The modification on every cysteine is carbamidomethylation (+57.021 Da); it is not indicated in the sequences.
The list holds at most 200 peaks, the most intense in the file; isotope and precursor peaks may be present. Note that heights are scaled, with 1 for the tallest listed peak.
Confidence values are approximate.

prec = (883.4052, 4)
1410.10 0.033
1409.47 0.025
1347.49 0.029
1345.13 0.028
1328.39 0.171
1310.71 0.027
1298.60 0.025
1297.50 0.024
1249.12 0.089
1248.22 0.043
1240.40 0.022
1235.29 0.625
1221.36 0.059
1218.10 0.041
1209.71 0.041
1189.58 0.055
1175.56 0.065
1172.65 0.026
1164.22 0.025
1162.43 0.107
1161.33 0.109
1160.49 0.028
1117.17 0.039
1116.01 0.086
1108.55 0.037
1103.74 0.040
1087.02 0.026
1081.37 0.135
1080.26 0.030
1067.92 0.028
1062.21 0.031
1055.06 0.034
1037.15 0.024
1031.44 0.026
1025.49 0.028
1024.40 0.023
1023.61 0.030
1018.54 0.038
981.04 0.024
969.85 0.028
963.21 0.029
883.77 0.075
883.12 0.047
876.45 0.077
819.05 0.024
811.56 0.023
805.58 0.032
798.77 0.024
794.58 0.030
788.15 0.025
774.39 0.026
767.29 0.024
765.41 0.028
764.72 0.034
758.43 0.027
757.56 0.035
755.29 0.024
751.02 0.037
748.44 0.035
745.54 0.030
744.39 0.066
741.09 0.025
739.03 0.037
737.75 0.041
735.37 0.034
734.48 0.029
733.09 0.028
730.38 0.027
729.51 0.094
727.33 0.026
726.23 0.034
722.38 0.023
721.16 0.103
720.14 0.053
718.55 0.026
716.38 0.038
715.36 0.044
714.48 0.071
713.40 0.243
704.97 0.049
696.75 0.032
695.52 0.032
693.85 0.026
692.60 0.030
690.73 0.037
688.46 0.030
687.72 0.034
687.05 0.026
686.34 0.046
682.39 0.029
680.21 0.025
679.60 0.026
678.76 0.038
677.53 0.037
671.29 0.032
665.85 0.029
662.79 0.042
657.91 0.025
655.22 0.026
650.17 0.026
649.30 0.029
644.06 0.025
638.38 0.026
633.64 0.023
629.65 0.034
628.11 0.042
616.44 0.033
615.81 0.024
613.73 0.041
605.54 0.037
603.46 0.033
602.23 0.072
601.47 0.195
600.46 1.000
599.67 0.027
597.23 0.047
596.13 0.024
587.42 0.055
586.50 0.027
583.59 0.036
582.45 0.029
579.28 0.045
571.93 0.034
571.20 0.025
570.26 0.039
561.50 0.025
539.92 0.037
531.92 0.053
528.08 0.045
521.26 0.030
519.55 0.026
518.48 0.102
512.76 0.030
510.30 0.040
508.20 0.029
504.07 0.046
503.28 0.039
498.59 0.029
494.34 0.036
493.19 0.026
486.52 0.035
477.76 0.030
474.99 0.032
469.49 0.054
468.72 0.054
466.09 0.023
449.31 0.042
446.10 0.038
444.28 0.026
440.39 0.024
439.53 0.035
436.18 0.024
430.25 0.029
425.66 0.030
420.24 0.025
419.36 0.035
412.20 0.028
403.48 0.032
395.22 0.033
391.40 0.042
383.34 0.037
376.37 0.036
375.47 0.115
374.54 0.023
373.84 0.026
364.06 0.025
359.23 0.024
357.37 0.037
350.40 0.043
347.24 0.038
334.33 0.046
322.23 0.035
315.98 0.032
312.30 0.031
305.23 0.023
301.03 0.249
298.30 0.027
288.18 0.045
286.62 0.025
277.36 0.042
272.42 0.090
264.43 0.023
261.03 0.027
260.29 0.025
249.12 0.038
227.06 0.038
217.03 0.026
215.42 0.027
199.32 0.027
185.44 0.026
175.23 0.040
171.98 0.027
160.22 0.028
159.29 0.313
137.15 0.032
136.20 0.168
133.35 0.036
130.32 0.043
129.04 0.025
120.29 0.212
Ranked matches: {"N[Deamidated]REEFEMVFDGEPEHTNVCFWYIPQSLR": 0.60, "NREEFEMVFDGEPEHTNVCFWYIPQSLR with an M+1 precursor": 0.20, "NREEFEMVFDGEPEHTN[Deamidated]VCFWYIPQSLR": 0.10}
Protein match: Glutamate decarboxylase 1 (Gad1, P48318)
Location: 495-522
Protein's organism: Mus musculus
Neutral mass: 3529.592 Da
Peaks accounted for for the leading candidate: imm. F at 120.29; imm. Y at 136.20; imm. W at 159.29; y1+ at 175.23; b2+ at 272.42; y5++ at 301.03; y3+ at 375.47; y3+ M+1 at 376.37; y5+ at 600.46; y5+ M+1 at 601.47; y6+ at 713.40; y6+ M+1 at 714.48; b18++ or y26-H2O+++ at 1081.37; b19++ at 1161.33; y9+ at 1209.71; b20++ at 1235.29; b10+ at 1298.60; b21++ at 1328.39

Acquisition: The sample is from Mus musculus. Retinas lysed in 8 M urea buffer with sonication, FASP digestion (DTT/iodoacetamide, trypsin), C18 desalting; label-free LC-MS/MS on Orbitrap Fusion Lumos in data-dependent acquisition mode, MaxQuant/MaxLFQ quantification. For digestion, trypsin was used. The fragmentation method was HCD, and the measurements were made on Orbitrap Fusion Lumos. Fragment m/z values are accurate only to about 0.5.